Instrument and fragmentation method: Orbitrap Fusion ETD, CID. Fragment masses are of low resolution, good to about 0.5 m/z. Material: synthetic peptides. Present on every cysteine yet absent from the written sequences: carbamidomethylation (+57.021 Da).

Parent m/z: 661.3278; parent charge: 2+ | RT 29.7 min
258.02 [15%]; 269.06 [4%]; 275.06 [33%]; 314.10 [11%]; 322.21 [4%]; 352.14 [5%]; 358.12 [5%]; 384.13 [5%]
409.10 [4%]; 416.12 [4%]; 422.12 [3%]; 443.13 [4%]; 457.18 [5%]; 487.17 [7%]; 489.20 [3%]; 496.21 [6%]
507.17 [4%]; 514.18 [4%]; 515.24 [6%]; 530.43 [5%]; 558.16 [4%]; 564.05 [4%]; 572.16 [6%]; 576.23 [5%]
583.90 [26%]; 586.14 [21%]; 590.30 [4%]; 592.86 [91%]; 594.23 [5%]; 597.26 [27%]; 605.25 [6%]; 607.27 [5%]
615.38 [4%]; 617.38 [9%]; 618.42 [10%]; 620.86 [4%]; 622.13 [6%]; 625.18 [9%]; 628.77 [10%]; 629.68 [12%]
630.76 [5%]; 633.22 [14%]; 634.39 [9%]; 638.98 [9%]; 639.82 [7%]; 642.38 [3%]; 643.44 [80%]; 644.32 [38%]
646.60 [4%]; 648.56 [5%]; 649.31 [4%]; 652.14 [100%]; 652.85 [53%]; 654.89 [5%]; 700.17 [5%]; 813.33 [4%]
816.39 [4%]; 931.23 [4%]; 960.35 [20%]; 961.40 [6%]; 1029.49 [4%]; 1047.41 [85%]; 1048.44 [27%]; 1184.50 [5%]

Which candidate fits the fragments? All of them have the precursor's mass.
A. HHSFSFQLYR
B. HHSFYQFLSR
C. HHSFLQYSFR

Choice C (HHSFLQYSFR).

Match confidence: almost certain, 99%
Fragment assignments:
b2-NH3 258.02
b2 275.06
y2 322.21
y3 409.10
y4 572.16
y9-H2O++ 583.90
y9++ 592.86
a5 594.23
b5 622.13
precursor-H2O++ 652.14
y5 700.17
y6 813.33
y7 960.35
y7 13C 961.40
y8-H2O 1029.49
y8 1047.41
y8 13C 1048.44
y9 1184.50